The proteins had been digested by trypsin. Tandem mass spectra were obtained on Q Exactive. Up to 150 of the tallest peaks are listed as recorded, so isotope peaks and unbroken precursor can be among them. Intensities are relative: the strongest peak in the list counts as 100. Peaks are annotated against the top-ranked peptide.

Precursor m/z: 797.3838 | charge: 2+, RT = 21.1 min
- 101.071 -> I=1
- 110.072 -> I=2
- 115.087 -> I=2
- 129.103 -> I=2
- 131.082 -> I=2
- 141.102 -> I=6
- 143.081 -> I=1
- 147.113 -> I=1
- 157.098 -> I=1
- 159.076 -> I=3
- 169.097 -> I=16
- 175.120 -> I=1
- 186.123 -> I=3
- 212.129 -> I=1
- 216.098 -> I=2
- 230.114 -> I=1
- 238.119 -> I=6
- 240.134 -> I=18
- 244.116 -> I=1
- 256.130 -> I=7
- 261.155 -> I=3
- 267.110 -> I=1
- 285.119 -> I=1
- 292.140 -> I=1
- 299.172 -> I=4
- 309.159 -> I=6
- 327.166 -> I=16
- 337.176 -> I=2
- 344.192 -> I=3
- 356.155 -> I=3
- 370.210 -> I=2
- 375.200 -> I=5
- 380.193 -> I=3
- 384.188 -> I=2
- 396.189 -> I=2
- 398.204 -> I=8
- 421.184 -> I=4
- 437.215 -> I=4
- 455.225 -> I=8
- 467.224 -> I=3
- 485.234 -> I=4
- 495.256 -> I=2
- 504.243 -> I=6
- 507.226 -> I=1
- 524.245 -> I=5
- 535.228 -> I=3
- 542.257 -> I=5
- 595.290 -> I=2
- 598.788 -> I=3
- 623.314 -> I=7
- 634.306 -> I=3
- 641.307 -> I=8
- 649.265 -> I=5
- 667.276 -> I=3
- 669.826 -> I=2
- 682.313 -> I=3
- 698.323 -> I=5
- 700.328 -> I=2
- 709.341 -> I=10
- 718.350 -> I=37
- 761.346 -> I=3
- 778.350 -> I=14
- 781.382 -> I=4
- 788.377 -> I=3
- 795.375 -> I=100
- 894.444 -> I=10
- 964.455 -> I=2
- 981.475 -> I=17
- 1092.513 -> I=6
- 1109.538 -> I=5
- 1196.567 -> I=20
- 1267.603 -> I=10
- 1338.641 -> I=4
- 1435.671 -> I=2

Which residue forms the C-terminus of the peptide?
K = lysine.

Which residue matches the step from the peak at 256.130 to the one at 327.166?
The gap amounts to 71.036; the matching residue is alanine (A) at residue mass 71.037.

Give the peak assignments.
{"147.113": "y1", "261.155": "y2", "375.200": "y3", "504.243": "y4", "641.307": "y5", "698.323": "y6", "795.375": "y7", "894.444": "y8", "981.475": "y9", "1109.538": "y10", "1196.567": "y11", "598.788": "y11^2", "1267.603": "y12", "634.306": "y12^2", "1338.641": "y13", "669.826": "y13^2", "718.350": "y14^2", "159.076": "b2", "256.130": "b3", "327.166": "b4", "398.204": "b5", "485.234": "b6", "700.328": "b8", "129.103": "y1-H2O", "778.350": "y7-NH3", "964.455": "y9-NH3", "1092.513": "y10-NH3", "709.341": "y14-H2O^2", "238.119": "b3-H2O", "309.159": "b4-H2O", "380.193": "b5-H2O", "467.224": "b6-H2O", "595.290": "b7-H2O", "682.313": "b8-H2O", "781.382": "b9-H2O", "131.082": "a2", "299.172": "a4", "370.210": "a5", "788.377": "parent-H2O^2", "115.087": "AA-CO internal", "141.102": "PA-CO internal", "143.081": "AA internal", "169.097": "PA internal", "216.098": "SQ internal", "230.114": "AAS internal", "240.134": "PAA internal", "267.110": "HE internal", "292.140": "PGH internal", "421.184": "PGHE internal", "455.225": "PAASQ internal", "535.228": "PGHEN internal", "542.257": "PAASQS internal", "649.265": "PGHENN internal", "101.071": "Imm-Q", "110.072": "Imm-H"}

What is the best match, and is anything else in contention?
1. ASPAASQSVPGHENNK (prob. 0.99)

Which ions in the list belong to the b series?
b2, b3, b4, b5, b6 and b8.